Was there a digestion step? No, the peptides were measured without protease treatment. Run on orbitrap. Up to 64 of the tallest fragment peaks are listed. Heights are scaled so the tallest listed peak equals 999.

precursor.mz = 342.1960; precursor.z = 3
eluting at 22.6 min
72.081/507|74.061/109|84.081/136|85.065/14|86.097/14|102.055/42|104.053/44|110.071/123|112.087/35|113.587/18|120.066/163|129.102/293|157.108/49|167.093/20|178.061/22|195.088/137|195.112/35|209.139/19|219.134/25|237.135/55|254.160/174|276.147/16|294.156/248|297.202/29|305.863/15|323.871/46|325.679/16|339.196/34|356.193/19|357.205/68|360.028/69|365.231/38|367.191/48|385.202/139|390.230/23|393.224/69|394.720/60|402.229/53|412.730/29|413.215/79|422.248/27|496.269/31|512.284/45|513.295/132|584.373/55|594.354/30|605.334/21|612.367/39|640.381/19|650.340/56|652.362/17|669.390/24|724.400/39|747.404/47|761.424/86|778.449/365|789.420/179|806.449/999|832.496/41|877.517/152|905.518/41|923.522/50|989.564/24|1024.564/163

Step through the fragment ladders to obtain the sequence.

Precursor at m/z 342.1960 and 3+, hence neutral mass 1023.566 Da.

y ladder, starting at 19.018 for water plus a proton, read from the C-terminus:
y1 120.066: +101.048 = T
y2 219.134: +99.068 = V
y3 356.193: +137.059 = H
y4 413.215: +57.022 = G
y5 512.284: +99.069 = V
y6 640.381: +128.097 = K
From: last y ion; to: whole peptide (MH+); difference: 384.19 = unidentified residues

b series from the N-terminal end, starting value H+ (1.007):
b2 254.160: +253.153 = tentatively P + R, order unknown
b3 385.202: +131.042 = M
b4 513.295: +128.093 = K
b5 612.367: +99.072 = V
b6 669.390: +57.023 = G
b7 806.449: +137.059 = H
b8 905.518: +99.069 = V
What remains between the final b ion and the whole peptide (MH+, less water)? 101.04 = T

These steps get as far as <253.153>MKVGHVT, leaving the gaps open.

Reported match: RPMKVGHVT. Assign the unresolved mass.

The gap of 253.153 is RP, calculated 253.154.
Total: 1023.565 Da calculated, 1023.566 Da from the precursor.

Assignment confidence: firm, 99%
Peak assignments: imm V 72.081; imm T 74.061; imm K-NH3 84.081; y1-H2O+ 102.055; imm M 104.053; imm H 110.071; imm R-NH3 112.087; y1+ 120.066; internal GH-CO 167.093; internal GH 195.088; y2+ 219.134; b2-NH3+ 237.135; b2+ 254.160; internal VGH 294.156; y3+ 356.193; a3+ 357.205; b3-H2O+ 367.191; b3+ 385.202; internal VGHV 393.224; b7-H2O++ 394.720; y4+ 413.215; internal KVGH 422.248; b4-NH3+ 496.269; y5+ 512.284; b4+ 513.295; a5+ 584.373; b5-H2O+ 594.354; b5+ 612.367; y6+ 640.381; b6-NH3+ 652.362; b6+ 669.390; a7+ 778.449; b7-NH3+ 789.420; b7+ 806.449; a8+ 877.517; b8+ 905.518